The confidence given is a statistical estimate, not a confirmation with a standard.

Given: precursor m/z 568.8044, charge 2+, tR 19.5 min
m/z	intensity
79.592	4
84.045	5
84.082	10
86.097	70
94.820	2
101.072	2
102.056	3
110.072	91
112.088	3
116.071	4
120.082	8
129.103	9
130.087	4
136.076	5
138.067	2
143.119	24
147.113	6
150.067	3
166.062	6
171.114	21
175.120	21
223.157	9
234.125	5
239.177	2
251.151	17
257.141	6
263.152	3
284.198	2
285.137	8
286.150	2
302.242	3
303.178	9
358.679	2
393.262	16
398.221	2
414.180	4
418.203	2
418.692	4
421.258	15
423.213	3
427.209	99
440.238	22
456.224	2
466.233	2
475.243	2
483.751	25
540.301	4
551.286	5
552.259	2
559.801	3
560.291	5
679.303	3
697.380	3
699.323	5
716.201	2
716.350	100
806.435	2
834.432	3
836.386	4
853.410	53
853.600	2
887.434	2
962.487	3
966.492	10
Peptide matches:
* GLLHFEHQR, very strong
Molecular formula: C51H77N17O13; Precursor error: +4.9 ppm; Matched intensity: 88%; Backbone bonds with an ion: 6 of 8; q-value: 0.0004; Order not shown by the fragments: G1-L2, F5-E6
Interpreted peaks:
* 84.045 = imm. E-H2O
* 86.097 = imm. L/I
* 101.072 = imm. Q
* 102.056 = imm. E
* 110.072 = imm. H
* 112.088 = imm. R-NH3
* 120.082 = imm. F
* 143.119 = a2
* 171.114 = b2
* 175.120 = y1
* 223.157 = int(LH-CO)
* 251.151 = int(LH)
* 257.141 = int(HF-CO)
* 284.198 = b3
* 285.137 = int(HF)
* 286.150 = y2-NH3
* 303.178 = y2
* 358.679 = y5++
* 393.262 = a4
* 398.221 = int(LHF)
* 414.180 = int(HFE)
* 418.203 = y6-H2O++
* 418.692 = y6-NH3++
* 421.258 = b4
* 423.213 = y3-NH3
* 427.209 = y6++
* 440.238 = y3
* 475.243 = y7-NH3++
* 483.751 = y7++
* 552.259 = y4-NH3
* 559.801 = prec-H2O++
* 560.291 = prec-NH3++
* 699.323 = y5-NH3
* 716.350 = y5
* 806.435 = a7
* 834.432 = b7
* 836.386 = y6-NH3
* 853.410 = y6
* 962.487 = b8
* 966.492 = y7

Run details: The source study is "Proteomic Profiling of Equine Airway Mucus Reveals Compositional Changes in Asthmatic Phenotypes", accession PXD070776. The sample is from Equus caballus. Sample conditions: material: airway mucus from bronchoalveolar lavage fluid; extract: Alcian Blue precipitated mucus pellet, FASP tryptic digest. The sample was digested using trypsin. Instrument = Q Exactive HF; fragmentation = HCD.